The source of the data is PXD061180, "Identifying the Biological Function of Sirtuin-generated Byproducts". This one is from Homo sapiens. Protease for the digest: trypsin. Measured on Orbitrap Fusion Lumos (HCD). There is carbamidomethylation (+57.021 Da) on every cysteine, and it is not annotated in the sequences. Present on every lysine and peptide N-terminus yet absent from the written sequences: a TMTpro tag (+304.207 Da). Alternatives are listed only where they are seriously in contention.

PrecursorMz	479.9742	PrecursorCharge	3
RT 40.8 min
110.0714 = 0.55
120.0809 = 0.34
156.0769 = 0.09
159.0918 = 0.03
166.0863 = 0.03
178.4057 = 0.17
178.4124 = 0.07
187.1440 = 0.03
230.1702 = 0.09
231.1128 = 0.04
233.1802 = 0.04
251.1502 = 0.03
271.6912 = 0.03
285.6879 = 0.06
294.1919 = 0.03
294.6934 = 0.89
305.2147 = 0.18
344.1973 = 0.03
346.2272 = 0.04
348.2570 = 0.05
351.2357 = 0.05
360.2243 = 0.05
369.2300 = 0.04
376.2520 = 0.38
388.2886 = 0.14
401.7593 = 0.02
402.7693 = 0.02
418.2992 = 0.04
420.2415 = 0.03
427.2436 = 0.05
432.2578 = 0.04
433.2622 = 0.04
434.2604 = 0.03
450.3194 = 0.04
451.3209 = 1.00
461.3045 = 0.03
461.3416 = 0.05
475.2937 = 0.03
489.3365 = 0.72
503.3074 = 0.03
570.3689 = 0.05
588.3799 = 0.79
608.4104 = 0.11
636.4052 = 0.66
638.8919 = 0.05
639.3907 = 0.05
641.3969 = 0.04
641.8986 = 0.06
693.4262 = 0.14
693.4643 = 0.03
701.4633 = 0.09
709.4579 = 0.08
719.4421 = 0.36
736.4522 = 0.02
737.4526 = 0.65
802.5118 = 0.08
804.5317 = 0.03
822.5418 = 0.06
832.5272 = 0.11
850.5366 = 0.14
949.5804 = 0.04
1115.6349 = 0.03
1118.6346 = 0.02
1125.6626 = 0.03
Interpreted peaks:
Imm-H: 110.0714
Imm-F: 120.0809
internal IH: 251.1502
y2^2: 294.6934
intact tag: 305.2147
a1: 348.2570
y3^2: 351.2357
b1: 376.2520
y4^2: 401.7593
y1: 451.3209
a2: 461.3416
y5^2: 475.2937
b2: 489.3365
y2-18: 570.3689
y2: 588.3799
a3: 608.4104
b3: 636.4052
y3: 701.4633
a4: 709.4579
b4-18: 719.4421
b4: 737.4526
y4: 802.5118
a5: 822.5418
b5-18: 832.5272
b5: 850.5366
y5: 949.5804
Candidate sequences: {"ALFTIHK": "99%"}
PTMs: only the fixed ones
Monoisotopic mass: 1436.9001 Da
Precursor mass error: +0.5 ppm
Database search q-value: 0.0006
Observed mass: 1436.901 Da